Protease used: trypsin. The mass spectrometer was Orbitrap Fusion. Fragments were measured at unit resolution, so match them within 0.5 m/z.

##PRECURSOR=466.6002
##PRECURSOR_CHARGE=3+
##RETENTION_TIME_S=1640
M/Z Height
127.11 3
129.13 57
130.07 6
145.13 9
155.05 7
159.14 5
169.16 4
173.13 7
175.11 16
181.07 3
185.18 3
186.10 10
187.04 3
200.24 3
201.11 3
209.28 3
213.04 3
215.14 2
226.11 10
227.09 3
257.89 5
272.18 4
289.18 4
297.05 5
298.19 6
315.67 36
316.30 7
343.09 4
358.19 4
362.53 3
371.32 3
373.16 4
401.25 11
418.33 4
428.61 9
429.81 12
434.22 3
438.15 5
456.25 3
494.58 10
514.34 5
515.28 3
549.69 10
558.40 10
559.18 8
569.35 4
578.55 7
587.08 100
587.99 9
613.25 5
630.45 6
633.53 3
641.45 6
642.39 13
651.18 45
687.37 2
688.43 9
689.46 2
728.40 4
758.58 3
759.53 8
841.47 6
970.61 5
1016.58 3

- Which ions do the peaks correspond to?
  [(175.11, "y1"), (226.11, "b2"), (315.67, "y5²⁺"), (401.25, "y3-NH3"), (418.33, "y3"), (428.61, "y11-H2O³⁺ or y11-NH3³⁺"), (429.81, "y7²⁺"), (494.58, "y8²⁺"), (514.34, "y4-NH3"), (549.69, "y9-H2O²⁺ or y9-NH3²⁺"), (558.40, "y9²⁺"), (587.08, "y10²⁺"), (630.45, "y5"), (651.18, "y11²⁺")]

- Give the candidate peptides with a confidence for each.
  - PKGQELDVLSRR (confidence 0.99)

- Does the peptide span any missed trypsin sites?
  Yes; the enzyme missed 2, after K2 and R11.

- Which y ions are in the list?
  y1, y3, y5, y7, y8, y9, y10 and y11.